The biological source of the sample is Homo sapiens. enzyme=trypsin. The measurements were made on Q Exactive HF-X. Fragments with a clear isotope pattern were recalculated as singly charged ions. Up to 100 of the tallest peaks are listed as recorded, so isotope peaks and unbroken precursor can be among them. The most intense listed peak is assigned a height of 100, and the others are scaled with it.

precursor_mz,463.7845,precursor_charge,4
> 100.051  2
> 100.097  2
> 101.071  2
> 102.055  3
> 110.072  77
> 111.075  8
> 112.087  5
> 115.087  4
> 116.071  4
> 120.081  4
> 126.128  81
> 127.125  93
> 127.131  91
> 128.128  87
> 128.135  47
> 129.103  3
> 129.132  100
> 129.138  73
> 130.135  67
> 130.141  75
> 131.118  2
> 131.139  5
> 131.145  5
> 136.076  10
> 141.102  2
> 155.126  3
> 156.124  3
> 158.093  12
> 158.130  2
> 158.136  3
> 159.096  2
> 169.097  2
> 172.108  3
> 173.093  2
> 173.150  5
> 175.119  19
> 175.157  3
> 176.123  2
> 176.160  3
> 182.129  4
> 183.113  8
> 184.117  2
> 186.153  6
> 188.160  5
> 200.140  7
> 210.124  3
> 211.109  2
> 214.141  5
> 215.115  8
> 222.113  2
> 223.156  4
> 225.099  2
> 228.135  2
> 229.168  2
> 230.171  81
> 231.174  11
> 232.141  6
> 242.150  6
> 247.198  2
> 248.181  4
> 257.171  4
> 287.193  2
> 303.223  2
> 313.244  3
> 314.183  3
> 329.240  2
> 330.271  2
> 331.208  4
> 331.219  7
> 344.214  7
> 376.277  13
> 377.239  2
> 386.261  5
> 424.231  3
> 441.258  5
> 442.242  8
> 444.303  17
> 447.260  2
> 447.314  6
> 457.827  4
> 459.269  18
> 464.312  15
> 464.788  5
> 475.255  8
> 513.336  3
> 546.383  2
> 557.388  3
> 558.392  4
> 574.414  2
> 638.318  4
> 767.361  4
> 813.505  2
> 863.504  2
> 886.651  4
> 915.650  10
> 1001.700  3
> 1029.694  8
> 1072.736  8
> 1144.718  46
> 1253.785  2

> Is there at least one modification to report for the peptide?
Yes. The peptide carries the following: a TMT 6/10/11-plex tag on the N-terminus and a TMT 6/10/11-plex tag on K4.

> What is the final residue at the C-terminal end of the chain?
Arginine, i.e. R.

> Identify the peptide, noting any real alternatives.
{"[TMT6plex]-TLLK[TMT6plex]NDHIQVGR": 0.99}

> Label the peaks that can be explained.
m/z 101.071: immonium Q
m/z 110.072: immonium H
m/z 111.075: immonium H 13C
m/z 112.087: immonium R-NH3
m/z 126.128: reporter
m/z 127.125: reporter
m/z 127.131: reporter
m/z 128.128: reporter
m/z 128.135: reporter
m/z 129.132: reporter
m/z 129.138: reporter
m/z 130.135: reporter
m/z 130.141: reporter
m/z 131.139: reporter
m/z 131.145: reporter
m/z 158.093: y1-NH3
m/z 159.096: y1-NH3 13C
m/z 175.119: y1
m/z 176.123: y1 13C
m/z 215.115: y2-NH3
m/z 230.171: intact tag
m/z 231.174: intact tag 13C
m/z 232.141: y2
m/z 303.223: a1
m/z 314.183: y3-NH3
m/z 331.208: y3
m/z 331.219: b1
m/z 441.258: y4-H2O
m/z 442.242: y4-NH3
m/z 444.303: b2
m/z 457.827: b4 2+
m/z 459.269: y4
m/z 557.388: b3

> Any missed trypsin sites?
1, on the C-terminal side of K4.